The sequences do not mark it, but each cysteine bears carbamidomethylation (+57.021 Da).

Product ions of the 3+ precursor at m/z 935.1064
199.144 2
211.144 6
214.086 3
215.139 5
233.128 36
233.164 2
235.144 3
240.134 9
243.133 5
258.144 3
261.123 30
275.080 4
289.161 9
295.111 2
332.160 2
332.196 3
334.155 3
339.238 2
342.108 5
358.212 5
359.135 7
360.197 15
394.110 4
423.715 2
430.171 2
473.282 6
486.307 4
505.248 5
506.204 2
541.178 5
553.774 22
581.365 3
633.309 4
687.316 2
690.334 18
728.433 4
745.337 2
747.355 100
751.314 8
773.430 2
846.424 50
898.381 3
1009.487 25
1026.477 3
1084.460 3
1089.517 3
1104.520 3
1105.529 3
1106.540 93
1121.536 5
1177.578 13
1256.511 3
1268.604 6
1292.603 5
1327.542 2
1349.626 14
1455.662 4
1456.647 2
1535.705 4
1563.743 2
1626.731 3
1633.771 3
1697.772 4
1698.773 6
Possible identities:
1) LEKPLFM(ox)MDFWGDAPYVGGCIAGGR (confidence 0.60)
2) LEKPLFMM(ox)DFWGDAPYVGGCIAGGR (confidence 0.35)
Positional isomers that this scan does not fully resolve.
Protein match: Fe-S oxidoreductase (COPRO5265_1239, B5Y9U8)
Position in protein: 309-333
Taxon: Coprothermobacter proteolyticus
Identified fragments (first sequence):
m/z 289.161: y3
m/z 360.197: y4
m/z 473.282: y5
m/z 633.309: y6
m/z 690.334: y7
m/z 747.355: y8
m/z 846.424: y9
m/z 423.715: y9^2+
m/z 1009.487: y10
m/z 505.248: y10^2+
m/z 1106.540: y11
m/z 553.774: y11^2+
m/z 1177.578: y12
m/z 1292.603: y13
m/z 1349.626: y14
m/z 1535.705: y15
m/z 243.133: b2
m/z 581.365: b5
m/z 728.433: b6
m/z 1121.536: b9
m/z 1268.604: b10
m/z 1626.731: b13
m/z 1697.772: b14
m/z 1089.517: y11-17
m/z 1633.771: b14-64
m/z 215.139: a2
m/z 211.144: internal PL
m/z 233.128: internal PY-28
m/z 240.134: internal EK-18
m/z 258.144: internal EK
m/z 261.123: internal PY
m/z 275.080: internal GGC
m/z 295.111: internal FM(ox)
m/z 332.160: internal APY
m/z 334.155: internal FW
m/z 339.238: internal KPL
m/z 358.212: internal PLF
m/z 359.135: internal WGD
m/z 394.110: internal M(ox)MD
m/z 430.171: internal WGDA
m/z 486.307: internal KPLF
m/z 506.204: internal DFWG
m/z 541.178: internal FM(ox)MD
m/z 751.314: internal PLFM(ox)MD
m/z 1698.773: b14 isotope

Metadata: Sample conditions: organism: SEM1b microbial consortium (Ruminiclostridium thermocellum, Coprothermobacter proteolyticus, Methanothermobacter thermautotrophicus and others); material: cells from culture; medium: spruce cellulose medium; time: 18 h. Peptides were generated by digestion with trypsin. MS/MS on Q Exactive, fragmentation by HCD.